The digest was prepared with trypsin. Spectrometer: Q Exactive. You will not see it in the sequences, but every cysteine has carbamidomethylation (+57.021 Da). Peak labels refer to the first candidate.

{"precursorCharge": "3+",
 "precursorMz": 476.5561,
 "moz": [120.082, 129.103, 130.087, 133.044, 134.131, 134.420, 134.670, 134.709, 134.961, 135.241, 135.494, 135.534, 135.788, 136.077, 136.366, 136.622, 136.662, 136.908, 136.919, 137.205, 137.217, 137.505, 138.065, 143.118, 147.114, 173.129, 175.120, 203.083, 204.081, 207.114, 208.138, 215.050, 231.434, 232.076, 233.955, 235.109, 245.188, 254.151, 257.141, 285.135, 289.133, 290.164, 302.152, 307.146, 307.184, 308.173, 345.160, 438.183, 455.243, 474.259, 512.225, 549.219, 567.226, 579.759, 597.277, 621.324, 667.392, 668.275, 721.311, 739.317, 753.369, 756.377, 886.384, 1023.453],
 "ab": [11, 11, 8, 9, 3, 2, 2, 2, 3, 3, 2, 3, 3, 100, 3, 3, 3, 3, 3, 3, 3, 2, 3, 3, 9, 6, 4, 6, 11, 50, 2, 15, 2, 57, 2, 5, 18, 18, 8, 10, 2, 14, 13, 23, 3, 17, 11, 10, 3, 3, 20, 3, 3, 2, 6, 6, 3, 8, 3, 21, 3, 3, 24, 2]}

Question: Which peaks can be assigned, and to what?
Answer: 120.082 = imm F | 129.103 = y1-H2O | 130.087 = y1-NH3 | 133.044 = imm C(cam) | 136.077 = imm Y | 147.114 = y1 | 207.114 = a2 | 235.109 = b2 | 257.141 = internal-HF-CO | 285.135 = internal-HF | 289.133 = y2-H2O | 307.146 = y2 | 308.173 = internal-GIH | 438.183 = y3 | 455.243 = internal-GIHF | 512.225 = y8(2+) | 549.219 = y4-H2O | 567.226 = y4 | 597.277 = y10(2+) | 668.275 = y5 | 721.311 = y6-H2O | 739.317 = y6 | 886.384 = y7 | 1023.453 = y8

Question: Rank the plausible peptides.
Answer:
1. AYGIHFATEMCK, confident, 99%

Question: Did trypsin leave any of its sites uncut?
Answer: It has none.

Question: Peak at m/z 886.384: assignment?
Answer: The identity of the m/z 886.384 peak is y7: the last 7 residues (FATEMCK), charge 1+.